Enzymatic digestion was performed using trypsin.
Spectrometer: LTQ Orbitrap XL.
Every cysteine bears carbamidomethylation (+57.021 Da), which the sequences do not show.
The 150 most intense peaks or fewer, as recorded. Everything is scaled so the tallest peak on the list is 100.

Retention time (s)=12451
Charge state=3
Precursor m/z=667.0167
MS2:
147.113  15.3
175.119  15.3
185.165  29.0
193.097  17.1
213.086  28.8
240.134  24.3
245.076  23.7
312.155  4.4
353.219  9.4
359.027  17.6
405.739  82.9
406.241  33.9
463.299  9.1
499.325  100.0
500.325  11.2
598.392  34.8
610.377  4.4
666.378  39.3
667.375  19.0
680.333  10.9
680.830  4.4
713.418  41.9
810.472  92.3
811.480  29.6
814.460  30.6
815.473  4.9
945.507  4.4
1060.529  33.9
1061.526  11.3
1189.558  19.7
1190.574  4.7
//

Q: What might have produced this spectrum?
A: VLLHFGFMDEPDVPAALK
Confidence: probable
Also possible: VILHFGFMDEPDVPAALK (unlikely)
These differ only by I and L, which have the same mass.

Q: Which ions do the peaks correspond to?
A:
mz,ion
147.113,y1
185.165,a2
213.086,int. PD
240.134,int. PAA
245.076,int. DE
312.155,int. PDV
353.219,int. PAAL
405.739,y8(2+)
406.241,y8(2+)+i
463.299,b4
499.325,y5
500.325,y5+i
598.392,y6
713.418,y7
810.472,y8
811.480,y8+i
814.460,b7
945.507,b8
1060.529,b9
1061.526,b9+i
1189.558,b10

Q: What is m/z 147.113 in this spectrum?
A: Identity of m/z 147.113: y1 - the last residue (K), charge 1+.